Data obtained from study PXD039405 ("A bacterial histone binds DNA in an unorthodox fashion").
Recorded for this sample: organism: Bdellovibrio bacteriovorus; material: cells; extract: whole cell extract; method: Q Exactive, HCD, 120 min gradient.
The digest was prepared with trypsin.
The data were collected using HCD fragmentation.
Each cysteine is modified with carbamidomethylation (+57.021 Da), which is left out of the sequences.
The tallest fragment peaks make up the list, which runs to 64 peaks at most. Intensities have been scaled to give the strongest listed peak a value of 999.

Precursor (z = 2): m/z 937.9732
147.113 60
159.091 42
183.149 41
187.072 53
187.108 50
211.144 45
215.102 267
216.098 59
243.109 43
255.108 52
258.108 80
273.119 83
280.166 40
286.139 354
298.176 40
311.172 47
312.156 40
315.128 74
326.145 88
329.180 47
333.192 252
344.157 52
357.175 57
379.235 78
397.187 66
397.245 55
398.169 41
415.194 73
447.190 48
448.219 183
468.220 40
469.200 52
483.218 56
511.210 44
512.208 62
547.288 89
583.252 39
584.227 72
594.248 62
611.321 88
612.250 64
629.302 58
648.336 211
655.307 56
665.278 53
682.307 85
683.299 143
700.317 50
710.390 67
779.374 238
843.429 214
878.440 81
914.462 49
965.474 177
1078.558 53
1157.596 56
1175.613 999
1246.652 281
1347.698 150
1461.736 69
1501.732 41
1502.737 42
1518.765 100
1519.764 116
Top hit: VDAAGNTAPLSVMTVDWK, probability 0.99
Mods: none
Calculated mass: 1873.9244 Da
Error: +4.0 ppm
Explained intensity: 77%
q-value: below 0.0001
Protein match: Uncharacterized protein (Bd2436, Q6MKF8)
Position in protein: 547-564
Species: Bdellovibrio bacteriovorus
Precursor neutral mass: 1873.932 Da
Order not shown by the fragments: V1-D2
What each peak is: 147.113 (y1), 159.091 (W immonium), 183.149 (PL-CO internal), 187.072 (DA internal), 187.108 (a2), 211.144 (PL internal), 215.102 (b2), 216.098 (NT internal), 243.109 (AGN internal), 255.108 (GNT-H2O internal), 258.108 (DAA internal), 273.119 (GNT internal), 280.166 (PLS-H2O internal), 286.139 (b3), 298.176 (PLS internal), 315.128 (DAAG internal), 329.180 (a4), 333.192 (y2), 344.157 (AGNT internal), 357.175 (b4), 397.245 (PLSV internal), 447.190 (MTVD internal), 448.219 (y3), 511.210 (b6-NH3), 547.288 (y4), 648.336 (y5), 682.307 (b8-H2O), 683.299 (b8-NH3), 779.374 (y6), 878.440 (y7), 965.474 (y8), 1078.558 (y9), 1157.596 (y10-H2O), 1175.613 (y10), 1246.652 (y11), 1347.698 (y12), 1461.736 (y13), 1501.732 (y14-NH3), 1502.737 (y14-NH3 13C), 1518.765 (y14), 1519.764 (y14 13C)